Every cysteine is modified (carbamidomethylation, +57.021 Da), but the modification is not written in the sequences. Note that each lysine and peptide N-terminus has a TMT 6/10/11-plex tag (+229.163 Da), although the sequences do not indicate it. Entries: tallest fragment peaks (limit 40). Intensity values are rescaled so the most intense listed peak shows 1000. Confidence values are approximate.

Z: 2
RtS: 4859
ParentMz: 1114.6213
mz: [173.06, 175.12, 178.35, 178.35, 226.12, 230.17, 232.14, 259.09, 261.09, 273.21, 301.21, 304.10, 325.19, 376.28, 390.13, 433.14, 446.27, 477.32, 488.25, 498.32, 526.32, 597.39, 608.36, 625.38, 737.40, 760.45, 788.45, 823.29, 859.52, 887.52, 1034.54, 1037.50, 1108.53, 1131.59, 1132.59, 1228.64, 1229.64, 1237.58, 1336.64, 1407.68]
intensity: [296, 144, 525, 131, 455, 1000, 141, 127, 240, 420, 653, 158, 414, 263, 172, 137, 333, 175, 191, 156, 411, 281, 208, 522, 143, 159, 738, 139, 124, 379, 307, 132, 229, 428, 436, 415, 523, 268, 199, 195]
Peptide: APQVYVLPPPAEEMTK
Assignment confidence: almost certain
Elemental formula: C97[13C]8H168N20[15N]2O28S
Calculated mass: 2227.2328 Da
Share of listed intensity explained: 76%
Cleavages seen: 12 of 15
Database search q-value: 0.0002
Order not shown by the fragments: P2-Q3, P10-E12
What each peak is: 376.28: y(1), 477.32: y(2), 608.36: y(3), 737.40: y(4), 1034.54: y(7), 1131.59: y(8), 1228.64: y(9), 301.21: b(1), 526.32: b(3), 625.38: b(4), 788.45: b(5), 887.52: b(6), 273.21: a(1), 498.32: a(3), 597.39: a(4), 760.45: a(5), 859.52: a(6), 226.12: int PQ, 259.09: int EE, 261.09: int EM, 325.19: int PQV, 390.13: int EEM, 488.25: int PQVY, 230.17: cleaved tag, 1132.59: y(8) M+1, 1229.64: y(9) M+1

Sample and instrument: Species listed for the study: Homo sapiens and Mus musculus. Sample conditions: material: patient-derived xenograft tumor; clinical group: ER-positive breast cancer; fraction: 04. Protease for the digest: trypsin. Setup: LTQ Orbitrap, HCD.